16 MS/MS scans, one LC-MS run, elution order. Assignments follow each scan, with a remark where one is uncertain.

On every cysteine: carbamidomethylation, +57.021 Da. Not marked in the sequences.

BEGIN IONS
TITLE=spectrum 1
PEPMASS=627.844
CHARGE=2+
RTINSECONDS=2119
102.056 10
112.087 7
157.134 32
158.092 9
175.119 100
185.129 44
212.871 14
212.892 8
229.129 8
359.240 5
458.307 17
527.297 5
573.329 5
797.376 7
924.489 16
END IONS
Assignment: LAEPDRDVLAR (confident, 99%)
Matched intensity: 91%
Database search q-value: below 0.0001
What each peak is: {"102.056": "imm. E", "112.087": "imm. R-17", "157.134": "a2", "158.092": "y1-17", "175.119": "y1", "185.129": "b2", "229.129": "y2-17", "359.240": "y3", "458.307": "y4", "573.329": "y5", "797.376": "b7", "924.489": "y8-17"}

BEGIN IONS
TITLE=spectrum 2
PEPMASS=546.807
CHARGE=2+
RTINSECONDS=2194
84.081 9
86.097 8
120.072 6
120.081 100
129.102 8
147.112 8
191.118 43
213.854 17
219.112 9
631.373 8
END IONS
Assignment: FAGSVGTQVVK (probable, 90%)
Matched intensity: 85%
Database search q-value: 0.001
What each peak is: {"84.081": "imm. K-17", "120.081": "imm. F", "129.102": "y1-18", "147.112": "y1", "191.118": "a2", "219.112": "b2", "631.373": "y6"}

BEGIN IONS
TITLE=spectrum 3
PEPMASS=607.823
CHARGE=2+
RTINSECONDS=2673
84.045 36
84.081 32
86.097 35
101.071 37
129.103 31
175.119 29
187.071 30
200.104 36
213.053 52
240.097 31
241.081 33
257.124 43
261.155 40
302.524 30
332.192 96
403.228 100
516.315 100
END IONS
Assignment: EGAQEAILAAGGK (likely, 80%) / EGAQEAIIAAGGK (unlikely, 10%)
The sequence fits with Ile and with Leu.
What each peak is for the leading candidate: {"84.045": "imm. E-18", "84.081": "imm. K-17", "86.097": "imm. L/I", "101.071": "imm. Q", "129.103": "y1-18", "187.071": "b2", "200.104": "int(AQ)", "240.097": "b3-18", "257.124": "int(GAQ)", "261.155": "y3", "332.192": "y4", "403.228": "y5", "516.315": "y6"}

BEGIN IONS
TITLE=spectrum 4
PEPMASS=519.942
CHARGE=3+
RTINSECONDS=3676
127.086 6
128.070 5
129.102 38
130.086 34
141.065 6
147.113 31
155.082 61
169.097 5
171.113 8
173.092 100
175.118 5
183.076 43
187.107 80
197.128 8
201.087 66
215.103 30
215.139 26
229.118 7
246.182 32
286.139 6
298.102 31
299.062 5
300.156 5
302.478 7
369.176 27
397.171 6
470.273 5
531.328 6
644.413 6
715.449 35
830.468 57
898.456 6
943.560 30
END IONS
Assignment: EADVAEIDALREVK (confident, 99%)
Matched intensity: 80%
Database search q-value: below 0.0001
What each peak is: {"129.102": "y1-18", "130.086": "y1-17", "147.113": "y1", "171.113": "int(VA)", "173.092": "a2", "183.076": "b2-18", "187.107": "int(DV-28)", "201.087": "b2", "215.103": "int(DV)", "229.118": "int(ID)", "246.182": "y2", "286.139": "int(ADV)", "298.102": "b3-18", "300.156": "int(VAE)", "397.171": "b4-18", "470.273": "int(ALRE)", "531.328": "y4", "644.413": "y5", "715.449": "y6", "830.468": "y7", "943.560": "y8"}

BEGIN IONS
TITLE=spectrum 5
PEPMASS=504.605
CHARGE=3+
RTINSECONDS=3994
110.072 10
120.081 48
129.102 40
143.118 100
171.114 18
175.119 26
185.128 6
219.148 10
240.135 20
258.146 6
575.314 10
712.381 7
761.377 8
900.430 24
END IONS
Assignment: GLGSLALGMHEASLR (probable, 90%)
Matched intensity: 68%
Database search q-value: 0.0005
What each peak is: {"110.072": "imm. H", "143.118": "a2", "171.114": "b2", "175.119": "y1", "185.128": "int(LA)", "240.135": "int(LGS-18)", "258.146": "int(LGS)", "575.314": "y5", "712.381": "y6", "900.430": "y8"}

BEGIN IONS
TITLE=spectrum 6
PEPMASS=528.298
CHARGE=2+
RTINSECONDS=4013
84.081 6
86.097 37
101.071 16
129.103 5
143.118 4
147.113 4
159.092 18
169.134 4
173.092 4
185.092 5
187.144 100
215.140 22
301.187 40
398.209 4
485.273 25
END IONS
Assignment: TIIGWPSPGK (probable, 90%)
Matched intensity: 89%
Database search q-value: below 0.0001
What each peak is: {"84.081": "imm. K-17", "86.097": "imm. L/I", "129.103": "y1-18", "147.113": "y1", "159.092": "imm. W", "185.092": "int(PS)", "187.144": "a2", "215.140": "b2", "301.187": "y3", "485.273": "y5"}

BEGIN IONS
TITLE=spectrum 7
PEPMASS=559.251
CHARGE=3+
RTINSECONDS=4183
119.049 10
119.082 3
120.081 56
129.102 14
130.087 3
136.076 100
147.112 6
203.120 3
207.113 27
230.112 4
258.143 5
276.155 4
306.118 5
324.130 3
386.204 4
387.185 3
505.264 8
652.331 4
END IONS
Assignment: AYGEHGFDFFTQEK (probable, 90%)
Matched intensity: 94%
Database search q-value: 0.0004
What each peak is: {"120.081": "imm. F", "129.102": "y1-18", "130.087": "y1-17", "136.076": "imm. Y", "147.112": "y1", "207.113": "a2", "230.112": "int(TQ)", "258.143": "y2-18", "276.155": "y2", "306.118": "int(GEH-18)", "324.130": "int(GEH)", "386.204": "y3-18", "387.185": "y3-17", "505.264": "y4", "652.331": "y5"}

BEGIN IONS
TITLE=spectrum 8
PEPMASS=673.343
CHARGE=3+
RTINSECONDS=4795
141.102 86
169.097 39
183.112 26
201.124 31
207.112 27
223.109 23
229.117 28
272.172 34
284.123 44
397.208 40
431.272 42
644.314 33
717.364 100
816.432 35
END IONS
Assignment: LDPALDTTFDIVGGGDQRK (probable, 90%)
Matched intensity: 76%
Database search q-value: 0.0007
What each peak is: {"141.102": "int(PA-28)", "169.097": "int(PA)", "201.124": "a2", "229.117": "b2", "284.123": "int(DPA)", "397.208": "b4", "431.272": "y3", "717.364": "y7", "816.432": "y8"}

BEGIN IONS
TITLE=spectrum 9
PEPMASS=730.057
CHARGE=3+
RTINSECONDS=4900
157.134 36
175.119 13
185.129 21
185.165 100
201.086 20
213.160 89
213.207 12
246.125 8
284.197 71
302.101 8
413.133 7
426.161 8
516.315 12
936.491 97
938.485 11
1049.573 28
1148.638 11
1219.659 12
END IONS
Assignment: VIAIAEEGDAAVLPHADEVLR (probable, 90%)
Matched intensity: 90%
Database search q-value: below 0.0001
What each peak is: {"157.134": "int(IA-28)", "175.119": "y1", "185.129": "int(IA)", "185.165": "a2", "201.086": "int(AE)", "213.160": "b2", "284.197": "b3", "302.101": "int(EGD)", "516.315": "y4", "936.491": "y8", "1049.573": "y9", "1148.638": "y10"}

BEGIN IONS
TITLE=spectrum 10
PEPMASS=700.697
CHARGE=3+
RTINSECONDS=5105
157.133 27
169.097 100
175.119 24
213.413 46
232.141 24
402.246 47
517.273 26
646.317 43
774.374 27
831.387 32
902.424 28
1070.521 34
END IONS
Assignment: LAGFLQSELAPAAGQEDAVGR (probable, 90%)
Matched intensity: 90%
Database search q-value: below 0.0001
What each peak is: {"157.133": "a2", "169.097": "int(AP)", "175.119": "y1", "232.141": "y2", "402.246": "y4", "517.273": "y5", "646.317": "y6", "774.374": "y7", "831.387": "y8", "902.424": "y9", "1070.521": "y11"}

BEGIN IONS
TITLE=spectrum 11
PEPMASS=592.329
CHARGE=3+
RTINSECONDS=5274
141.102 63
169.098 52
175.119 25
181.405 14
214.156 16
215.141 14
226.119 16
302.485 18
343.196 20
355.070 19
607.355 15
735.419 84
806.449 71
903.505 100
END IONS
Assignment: QITLTSEVPAGATIAFR (probable, 90%)
Matched intensity: 90%
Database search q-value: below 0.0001
What each peak is: {"141.102": "int(PA-28)", "169.098": "int(PA)", "175.119": "y1", "214.156": "a2", "215.141": "int(IT)", "226.119": "int(PAG)", "343.196": "b3", "607.355": "y5", "735.419": "y7", "806.449": "y8", "903.505": "y9"}

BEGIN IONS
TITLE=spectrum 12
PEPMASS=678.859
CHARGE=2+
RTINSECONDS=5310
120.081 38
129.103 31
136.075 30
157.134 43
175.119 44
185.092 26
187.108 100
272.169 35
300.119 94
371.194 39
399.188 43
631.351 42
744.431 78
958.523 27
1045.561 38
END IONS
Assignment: DVPSDVLAQLGSR (probable, 90%)
Matched intensity: 75%
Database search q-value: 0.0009
What each peak is: {"175.119": "y1", "185.092": "int(PS)", "187.108": "a2", "300.119": "int(PSD)", "371.194": "a4", "399.188": "b4", "631.351": "y6", "744.431": "y7", "958.523": "y9", "1045.561": "y10"}

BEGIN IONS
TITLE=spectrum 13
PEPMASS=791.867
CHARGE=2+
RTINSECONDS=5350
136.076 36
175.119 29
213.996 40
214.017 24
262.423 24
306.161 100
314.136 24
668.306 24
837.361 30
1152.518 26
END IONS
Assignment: YGLPTDVDMVADMR (probable, 90%)
Matched intensity: 69%
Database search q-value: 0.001
What each peak is: {"136.076": "imm. Y", "175.119": "y1", "306.161": "y2", "314.136": "int(PTD)", "837.361": "y7", "1152.518": "y10"}

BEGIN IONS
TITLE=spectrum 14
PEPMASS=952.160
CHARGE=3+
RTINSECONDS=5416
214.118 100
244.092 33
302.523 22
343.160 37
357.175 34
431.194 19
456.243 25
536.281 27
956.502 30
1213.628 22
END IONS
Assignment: VNELISYTPFADYKGSLPAAANGGVTAK (possible, 60%)
What each peak is: {"214.118": "b2", "244.092": "int(NE)", "343.160": "b3", "357.175": "int(NEL)", "431.194": "int(PFAD)", "456.243": "b4", "956.502": "y11"}

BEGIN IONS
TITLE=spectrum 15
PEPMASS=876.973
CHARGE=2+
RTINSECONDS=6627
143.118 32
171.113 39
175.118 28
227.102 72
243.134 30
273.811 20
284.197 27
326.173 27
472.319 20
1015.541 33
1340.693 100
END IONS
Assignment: GLLEPEVELDADALLR (probable, 90%)
Matched intensity: 89%
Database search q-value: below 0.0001
What each peak is: {"143.118": "a2", "171.113": "b2", "175.118": "y1", "227.102": "int(EP)", "243.134": "int(LE)", "284.197": "b3", "472.319": "y4", "1015.541": "y9", "1340.693": "y12"}

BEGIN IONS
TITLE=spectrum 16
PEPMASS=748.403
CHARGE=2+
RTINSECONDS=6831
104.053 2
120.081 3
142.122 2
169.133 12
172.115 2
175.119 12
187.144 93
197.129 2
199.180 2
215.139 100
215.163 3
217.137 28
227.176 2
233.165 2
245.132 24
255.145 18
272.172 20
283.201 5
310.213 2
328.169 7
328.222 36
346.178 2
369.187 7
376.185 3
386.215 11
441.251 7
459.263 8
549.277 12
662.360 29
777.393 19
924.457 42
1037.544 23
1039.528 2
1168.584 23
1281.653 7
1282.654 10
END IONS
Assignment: TLIMIFDIYNPR (confident, 99%)
Matched intensity: 93%
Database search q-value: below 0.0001
What each peak is: {"104.053": "imm. M", "120.081": "imm. F", "175.119": "y1", "187.144": "a2", "197.129": "b2-18", "199.180": "int(LI-28)", "215.139": "b2", "217.137": "int(IM-28)", "227.176": "int(LI)", "245.132": "int(IM)", "255.145": "y2-17", "272.172": "y2", "310.213": "b3-18", "328.222": "b3", "369.187": "y3-17", "376.185": "int(IFD)", "386.215": "y3", "441.251": "b4-18", "459.263": "b4", "549.277": "y4", "662.360": "y5", "777.393": "y6", "924.457": "y7", "1037.544": "y8", "1168.584": "y9", "1281.653": "y10", "1282.654": "y10 isotope"}

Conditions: Sample: Microbacterium sp. LEw-1055. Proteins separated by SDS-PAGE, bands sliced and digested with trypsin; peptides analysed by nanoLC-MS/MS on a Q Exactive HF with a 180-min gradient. Sample details: strain: Viu22. Proteolytic enzyme: trypsin. These spectra were measured on Q Exactive HF.